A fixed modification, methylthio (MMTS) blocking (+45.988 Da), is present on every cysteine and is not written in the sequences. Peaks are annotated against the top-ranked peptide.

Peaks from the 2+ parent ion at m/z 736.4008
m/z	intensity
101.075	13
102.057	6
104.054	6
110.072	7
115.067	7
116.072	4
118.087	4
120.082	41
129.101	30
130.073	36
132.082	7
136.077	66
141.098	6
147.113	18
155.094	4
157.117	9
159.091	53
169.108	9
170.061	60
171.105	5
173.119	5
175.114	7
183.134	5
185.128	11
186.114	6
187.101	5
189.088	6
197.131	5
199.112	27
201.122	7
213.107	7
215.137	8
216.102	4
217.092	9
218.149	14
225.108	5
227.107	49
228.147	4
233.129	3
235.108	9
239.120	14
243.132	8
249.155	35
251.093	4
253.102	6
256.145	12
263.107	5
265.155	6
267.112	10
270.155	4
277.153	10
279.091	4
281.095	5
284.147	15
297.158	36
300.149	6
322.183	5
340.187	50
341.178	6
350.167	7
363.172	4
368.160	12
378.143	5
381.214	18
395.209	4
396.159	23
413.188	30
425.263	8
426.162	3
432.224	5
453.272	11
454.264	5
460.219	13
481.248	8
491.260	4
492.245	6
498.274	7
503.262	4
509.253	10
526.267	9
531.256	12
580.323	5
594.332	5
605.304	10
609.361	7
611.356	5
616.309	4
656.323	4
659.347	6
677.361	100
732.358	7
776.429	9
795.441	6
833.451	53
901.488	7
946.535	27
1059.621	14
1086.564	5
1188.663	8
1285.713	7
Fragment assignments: 147.11 y1 +K, 218.15 y2 +A, 381.21 y3 +Y, 677.36 y6 +PAQ, 776.43 y7 +V, 833.45 y8 +G, 946.54 y9 +I, 1059.62 y10 +L, 1188.66 y11 +E, 1285.71 y12 +P, 526.27 b4, 795.44 b7 +IGV, 129.10 y1-18, 201.12 y2-17, 491.26 y4-18, 492.25 y4-17, 256.15 a2, 498.27 a4, 297.16 internal PAQ, 340.19 internal PEL, 453.27 internal PELI, 460.22 internal PAQY, 531.26 internal PAQYA, 609.36 internal PELIGV, 136.08 Y immonium, 159.09 W immonium
Best candidate: WPELIGVPAQYAK (99%)
Mods: none
Molecular formula: C71H106N16O18
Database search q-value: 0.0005
Precursor neutral mass: 1470.787 Da
Residues the ladder does not order: P8-Q10

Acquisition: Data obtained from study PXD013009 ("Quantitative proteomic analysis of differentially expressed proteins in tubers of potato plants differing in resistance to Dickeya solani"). The biological source of the sample is Solanum tuberosum. Digestion of the proteins employed trypsin. MS/MS acquired on Q Exactive.